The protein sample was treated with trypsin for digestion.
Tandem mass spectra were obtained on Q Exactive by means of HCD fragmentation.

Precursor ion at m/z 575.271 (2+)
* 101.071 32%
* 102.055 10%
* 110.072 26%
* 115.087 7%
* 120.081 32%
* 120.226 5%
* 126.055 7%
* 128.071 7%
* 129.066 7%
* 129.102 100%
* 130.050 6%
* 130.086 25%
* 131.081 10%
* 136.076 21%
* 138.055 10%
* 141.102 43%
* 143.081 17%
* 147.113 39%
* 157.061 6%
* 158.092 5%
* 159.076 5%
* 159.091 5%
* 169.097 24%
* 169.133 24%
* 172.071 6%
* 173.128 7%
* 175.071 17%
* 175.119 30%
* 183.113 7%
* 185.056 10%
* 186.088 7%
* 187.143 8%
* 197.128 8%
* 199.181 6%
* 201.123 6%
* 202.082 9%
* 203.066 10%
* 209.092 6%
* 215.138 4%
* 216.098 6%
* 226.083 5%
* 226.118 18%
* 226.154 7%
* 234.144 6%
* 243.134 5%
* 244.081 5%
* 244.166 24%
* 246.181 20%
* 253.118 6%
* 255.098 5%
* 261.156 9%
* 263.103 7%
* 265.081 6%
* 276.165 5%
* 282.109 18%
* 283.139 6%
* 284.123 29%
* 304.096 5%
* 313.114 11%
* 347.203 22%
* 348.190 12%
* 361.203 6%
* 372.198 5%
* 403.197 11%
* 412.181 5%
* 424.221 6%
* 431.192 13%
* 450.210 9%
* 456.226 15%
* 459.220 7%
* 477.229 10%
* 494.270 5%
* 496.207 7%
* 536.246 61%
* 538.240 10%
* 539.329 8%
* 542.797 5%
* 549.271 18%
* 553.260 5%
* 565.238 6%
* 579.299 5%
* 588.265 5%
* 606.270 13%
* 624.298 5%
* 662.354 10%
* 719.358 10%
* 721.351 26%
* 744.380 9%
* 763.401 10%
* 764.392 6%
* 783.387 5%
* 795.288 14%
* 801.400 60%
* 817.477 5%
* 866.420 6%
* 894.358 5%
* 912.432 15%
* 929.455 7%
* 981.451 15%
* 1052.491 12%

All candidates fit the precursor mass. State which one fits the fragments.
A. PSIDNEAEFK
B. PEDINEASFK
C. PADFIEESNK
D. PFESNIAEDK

PADFIEESNK, listed as C. b and y ions with a match: 3 for A, 2 for B, 12 for C and 2 for D.

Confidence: very likely
Fragment matches: Imm-E = 102.055, Imm-F = 120.081, y1-H2O = 129.102, y1-NH3 = 130.086, a2 = 141.102, y1 = 147.113, b2 = 169.097, y2 = 261.156, b3 = 284.123, y3 = 348.190, a4 = 403.197, b4 = 431.192, y4-H2O = 459.220, y4 = 477.229, y5-H2O = 588.265, y5 = 606.270, y6 = 719.358, y7 = 866.420, y8 = 981.451, y9 = 1052.491